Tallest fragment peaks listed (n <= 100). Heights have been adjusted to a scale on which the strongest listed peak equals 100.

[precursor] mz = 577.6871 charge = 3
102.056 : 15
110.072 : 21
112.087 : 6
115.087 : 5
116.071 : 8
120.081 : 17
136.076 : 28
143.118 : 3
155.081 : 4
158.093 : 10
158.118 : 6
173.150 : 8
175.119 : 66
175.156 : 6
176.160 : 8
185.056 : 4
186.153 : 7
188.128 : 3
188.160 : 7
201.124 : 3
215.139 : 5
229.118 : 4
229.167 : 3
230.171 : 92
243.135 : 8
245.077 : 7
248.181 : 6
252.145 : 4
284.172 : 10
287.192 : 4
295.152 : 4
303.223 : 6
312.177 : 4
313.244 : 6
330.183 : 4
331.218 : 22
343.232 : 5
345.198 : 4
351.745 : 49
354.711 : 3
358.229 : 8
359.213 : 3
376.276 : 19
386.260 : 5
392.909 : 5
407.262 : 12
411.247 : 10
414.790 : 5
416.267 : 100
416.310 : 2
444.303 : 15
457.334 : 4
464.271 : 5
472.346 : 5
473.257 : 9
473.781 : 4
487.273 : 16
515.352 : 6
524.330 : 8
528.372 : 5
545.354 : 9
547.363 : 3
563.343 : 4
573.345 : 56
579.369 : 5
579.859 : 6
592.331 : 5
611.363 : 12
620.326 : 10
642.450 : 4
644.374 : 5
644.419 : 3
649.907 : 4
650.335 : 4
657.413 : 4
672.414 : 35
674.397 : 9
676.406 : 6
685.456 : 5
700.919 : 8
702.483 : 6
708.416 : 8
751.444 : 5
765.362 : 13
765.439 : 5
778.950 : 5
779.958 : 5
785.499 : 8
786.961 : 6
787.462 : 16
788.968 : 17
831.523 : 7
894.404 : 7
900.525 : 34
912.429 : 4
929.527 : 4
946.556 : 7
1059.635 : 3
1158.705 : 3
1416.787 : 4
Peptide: (+229.16)-TLEVIDEGLK(+229.16)R
Est. probability: 0.99
Other contenders: nothing close
Precursor mass error: +2.9 ppm | Share of listed intensity explained: 59% | Source protein: Histidine protein methyltransferase 1 homolog (Mettl18, Q9CZ09) | Protein positions: 341-351 | Organism: Mus musculus
What each peak is: [(175.119, "y1"), (702.483, "y4"), (351.745, "y4 2+"), (831.523, "y5"), (416.267, "y5 2+"), (946.556, "y6"), (473.781, "y6 2+"), (1059.635, "y7"), (1158.705, "y8"), (579.859, "y8 2+"), (644.374, "y9 2+"), (700.919, "y10 2+"), (331.218, "b1"), (444.303, "b2"), (573.345, "b3"), (672.414, "b4"), (785.499, "b5"), (900.525, "b6"), (158.093, "y1-NH3"), (515.352, "y2-NH3"), (685.456, "y4-NH3"), (343.232, "y4-NH3 2+"), (407.262, "y5-H2O 2+"), (929.527, "y6-NH3"), (303.223, "a1"), (416.310, "a2"), (545.354, "a3"), (644.419, "a4"), (201.124, "internal EV-CO"), (215.139, "internal LE-CO"), (229.118, "internal EV"), (243.135, "internal LE"), (245.077, "internal DE"), (528.372, "internal GLK(+229.16)"), (657.413, "internal EGLK(+229.16)"), (102.056, "immonium E"), (112.087, "immonium R-NH3"), (230.171, "intact tag")]
Probable co-eluting peptide: (+229.16)-QEYDEAGPSIVHR/3 at m/z 577.30, with y2 312.177, y3 411.247, b2 487.273, y4 524.330, y5 611.363, b3 650.335, y6 708.416, b4 765.362, y7 765.439, b5 894.404

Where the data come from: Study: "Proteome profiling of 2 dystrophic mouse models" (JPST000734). Species of origin: Mus musculus. Conditions of this sample: strain: C57BL/6 background; material: tibialis anterior muscle; health: mixed: healthy and Duchenne muscular dystrophy models; time: 16 weeks of age; multiplexed genotypes: wild type, mdx, mdx52 (3 mice each); fraction: IEF fraction 62. The peptides result from digestion with trypsin. Mass spectrometer Q Exactive, fragmentation HCD.